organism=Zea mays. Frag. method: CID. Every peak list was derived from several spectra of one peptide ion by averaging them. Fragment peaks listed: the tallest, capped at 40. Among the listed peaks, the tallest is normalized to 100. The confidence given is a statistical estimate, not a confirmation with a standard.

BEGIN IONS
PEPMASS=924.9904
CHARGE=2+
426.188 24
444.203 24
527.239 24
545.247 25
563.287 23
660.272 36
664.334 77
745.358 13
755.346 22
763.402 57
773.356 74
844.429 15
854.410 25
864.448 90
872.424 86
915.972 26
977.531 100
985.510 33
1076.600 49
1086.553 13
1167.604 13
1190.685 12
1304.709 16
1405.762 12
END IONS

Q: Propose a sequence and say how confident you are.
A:
* N[Deamidated]GVTATDLVLTVTQM[Oxidation]LR (99%)

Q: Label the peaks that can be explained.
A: 426.188 -> b5-H2O | 444.203 -> b5 | 527.239 -> b6-H2O | 545.247 -> b6 | 563.287 -> y4 | 660.272 -> b7 | 664.334 -> y5 | 745.358 -> a8 | 755.346 -> b8-H2O | 763.402 -> y6 | 773.356 -> b8 | 844.429 -> a9 | 854.410 -> b9-H2O | 864.448 -> y7 | 872.424 -> b9 | 915.972 -> precursor-H2O^2+ | 977.531 -> y8 | 985.510 -> b10 | 1076.600 -> y9 | 1086.553 -> b11 | 1167.604 -> b12-H2O | 1304.709 -> y11 | 1405.762 -> y12

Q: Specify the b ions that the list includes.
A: b5, b6, b7, b8, b9, b10 and b11.